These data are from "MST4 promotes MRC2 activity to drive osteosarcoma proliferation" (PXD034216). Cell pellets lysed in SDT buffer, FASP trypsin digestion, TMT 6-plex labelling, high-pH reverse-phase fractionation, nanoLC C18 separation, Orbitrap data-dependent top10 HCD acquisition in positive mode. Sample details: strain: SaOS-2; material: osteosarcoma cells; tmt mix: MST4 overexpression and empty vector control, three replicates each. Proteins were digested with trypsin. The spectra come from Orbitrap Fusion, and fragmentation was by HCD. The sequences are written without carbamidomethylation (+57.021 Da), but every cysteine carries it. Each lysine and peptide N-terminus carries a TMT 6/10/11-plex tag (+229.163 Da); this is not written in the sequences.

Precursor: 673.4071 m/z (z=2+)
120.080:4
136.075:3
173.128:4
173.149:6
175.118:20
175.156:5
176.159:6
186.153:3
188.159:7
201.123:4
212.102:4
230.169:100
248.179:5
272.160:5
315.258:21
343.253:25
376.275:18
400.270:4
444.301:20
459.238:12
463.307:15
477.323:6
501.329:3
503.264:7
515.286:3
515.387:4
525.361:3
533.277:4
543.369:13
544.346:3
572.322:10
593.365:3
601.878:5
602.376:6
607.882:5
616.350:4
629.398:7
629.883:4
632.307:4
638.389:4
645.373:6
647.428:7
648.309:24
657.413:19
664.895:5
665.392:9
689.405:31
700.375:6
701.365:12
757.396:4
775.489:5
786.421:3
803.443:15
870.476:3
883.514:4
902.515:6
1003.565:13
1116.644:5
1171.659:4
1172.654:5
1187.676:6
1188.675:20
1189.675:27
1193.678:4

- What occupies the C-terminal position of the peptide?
  Lysine, K.

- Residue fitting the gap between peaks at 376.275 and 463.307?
  For a gap of 87.032, the match is serine (S), with residue mass 87.032.

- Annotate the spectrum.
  {"376.275": "y1", "463.307": "y2", "689.405": "y4", "803.443": "y5", "902.515": "y6", "1003.565": "y7", "343.253": "b1", "444.301": "b2", "543.369": "b3", "657.413": "b4", "883.514": "b6", "786.421": "y5-NH3", "525.361": "b3-H2O", "315.258": "a1", "664.895": "precursor-NH3++", "230.169": "whole tag"}

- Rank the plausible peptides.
  1. ITVNPESK: 99%